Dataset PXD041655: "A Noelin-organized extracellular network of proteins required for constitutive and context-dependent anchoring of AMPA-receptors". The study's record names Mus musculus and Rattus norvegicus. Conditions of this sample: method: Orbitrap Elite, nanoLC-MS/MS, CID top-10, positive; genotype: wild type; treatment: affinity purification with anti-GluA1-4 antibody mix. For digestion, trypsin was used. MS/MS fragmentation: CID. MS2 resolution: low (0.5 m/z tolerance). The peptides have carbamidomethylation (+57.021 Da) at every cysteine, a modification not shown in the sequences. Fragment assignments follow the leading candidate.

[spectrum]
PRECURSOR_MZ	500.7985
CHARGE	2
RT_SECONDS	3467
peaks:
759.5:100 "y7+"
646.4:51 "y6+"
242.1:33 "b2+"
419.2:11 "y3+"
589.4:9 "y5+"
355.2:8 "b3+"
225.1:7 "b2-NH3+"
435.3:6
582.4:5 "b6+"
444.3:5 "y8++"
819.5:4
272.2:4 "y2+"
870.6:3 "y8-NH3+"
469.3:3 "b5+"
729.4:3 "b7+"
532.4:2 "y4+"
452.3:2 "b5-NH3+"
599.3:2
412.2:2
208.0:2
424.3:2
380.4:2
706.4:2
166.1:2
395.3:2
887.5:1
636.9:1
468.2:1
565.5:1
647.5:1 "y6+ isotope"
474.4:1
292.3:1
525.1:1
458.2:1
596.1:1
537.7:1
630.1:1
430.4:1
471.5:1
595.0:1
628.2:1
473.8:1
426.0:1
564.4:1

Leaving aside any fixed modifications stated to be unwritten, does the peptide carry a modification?
Negative.

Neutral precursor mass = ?
999.582 Da; that is (m/z − 1.00728) times 2.

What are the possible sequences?
1) IQIGGLFPR	very strong, 99%

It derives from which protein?
Glutamate receptor 2 (Gria2, P23819, Mus musculus), residues 27 to 35; the same sequence is also encoded elsewhere (other genes: 2).

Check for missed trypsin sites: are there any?
Missed cleavages: none.

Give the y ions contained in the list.
y2, y3, y4, y5, y6, y7 and y8.

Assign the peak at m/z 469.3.
m/z 469.3 is due to b5+, that is, the first 5 residues (IQIGG), charge 1+.